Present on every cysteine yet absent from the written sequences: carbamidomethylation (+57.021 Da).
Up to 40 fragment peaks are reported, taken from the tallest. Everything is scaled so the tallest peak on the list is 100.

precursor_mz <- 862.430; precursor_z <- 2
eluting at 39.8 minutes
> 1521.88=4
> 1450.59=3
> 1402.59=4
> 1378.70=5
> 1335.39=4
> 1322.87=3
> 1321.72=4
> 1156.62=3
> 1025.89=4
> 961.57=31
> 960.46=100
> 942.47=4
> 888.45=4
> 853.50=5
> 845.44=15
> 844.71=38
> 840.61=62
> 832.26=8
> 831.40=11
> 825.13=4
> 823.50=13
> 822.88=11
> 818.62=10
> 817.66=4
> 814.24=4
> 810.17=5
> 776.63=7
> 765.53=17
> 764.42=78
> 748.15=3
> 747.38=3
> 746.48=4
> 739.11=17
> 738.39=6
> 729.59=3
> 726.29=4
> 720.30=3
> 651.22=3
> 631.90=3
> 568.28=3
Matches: no peptide assigned
Precursor neutral mass: 1722.845 Da

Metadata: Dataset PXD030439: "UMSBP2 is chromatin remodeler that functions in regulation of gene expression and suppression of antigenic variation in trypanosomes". Species sampled: Trypanosoma brucei. Sample details: material: cell lysate; treatment: affinity pull-down with TbUMSBP2 bait; extract: high-salt eluate, SDS-PAGE gel band, tryptic digest. Cleavage enzyme: trypsin. Acquired on LTQ Orbitrap with CID. Low-resolution MS/MS; allow 0.5 m/z on fragment masses.